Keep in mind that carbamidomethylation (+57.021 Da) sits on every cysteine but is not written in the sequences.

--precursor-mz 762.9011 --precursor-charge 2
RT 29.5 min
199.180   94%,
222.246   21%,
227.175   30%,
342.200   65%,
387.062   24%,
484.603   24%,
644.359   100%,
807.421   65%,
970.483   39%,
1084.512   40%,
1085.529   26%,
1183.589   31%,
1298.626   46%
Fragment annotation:
644.359: y6
199.180: a2
807.421: y7
342.200: b3
1298.626: y11
1084.512: y9
970.483: y8
1183.589: y10
227.175: b2
ID: IIDVNYYPVETAK - 99%
Molecular formula: C71H109N15O22 | Precursor mass error: +0.3 ppm | Matched intensity: 84% | Bonds covered: 6 of 12 | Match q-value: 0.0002 | Precursor neutral mass: 1523.788 Da | Order not shown by the fragments: P8-K13

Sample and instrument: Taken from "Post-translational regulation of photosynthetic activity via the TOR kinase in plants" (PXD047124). The sample was prepared from Nicotiana benthamiana. Recorded for this sample: material: leaf; treatment: biotin labelling; extract: streptavidin enrichment of biotinylated proteins. Proteolytic enzyme: trypsin. MS instrument: Q Exactive | fragmentation: HCD.